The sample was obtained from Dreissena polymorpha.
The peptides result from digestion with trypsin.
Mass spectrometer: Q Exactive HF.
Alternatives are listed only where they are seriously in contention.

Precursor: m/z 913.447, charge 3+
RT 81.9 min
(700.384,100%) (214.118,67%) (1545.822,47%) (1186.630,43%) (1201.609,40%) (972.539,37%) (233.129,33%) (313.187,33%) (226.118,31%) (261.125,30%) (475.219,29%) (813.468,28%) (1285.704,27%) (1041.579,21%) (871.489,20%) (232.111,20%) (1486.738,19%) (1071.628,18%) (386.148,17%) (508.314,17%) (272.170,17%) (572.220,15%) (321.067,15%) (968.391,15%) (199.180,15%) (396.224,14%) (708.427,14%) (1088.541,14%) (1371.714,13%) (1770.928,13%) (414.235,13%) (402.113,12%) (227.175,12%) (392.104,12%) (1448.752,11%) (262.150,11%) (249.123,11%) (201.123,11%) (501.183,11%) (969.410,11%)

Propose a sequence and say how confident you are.
1. NVVTYAC(+57.02)C(+57.02)PQPYVDVTYTVTFIK - high, 99%

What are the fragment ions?
508.314 (y4) | 708.427 (y6) | 871.489 (y7) | 972.539 (y8) | 1186.630 (y10) | 1285.704 (y11) | 1448.752 (y12) | 1545.822 (y13) | 1770.928 (y15) | 214.118 (b2) | 313.187 (b3) | 414.235 (b4) | 968.391 (b8) | 396.224 (b4-H2O) | 201.123 (internal-VT) | 226.118 (internal-PQ) | 233.129 (internal-PY-CO) | 249.123 (internal-TF) | 261.125 (internal-PY) | 321.067 (internal-C(+57.02)C(+57.02)) | 386.148 (internal-C(+57.02)PQ) | 392.104 (internal-AC(+57.02)C(+57.02)) | 475.219 (internal-PYVD)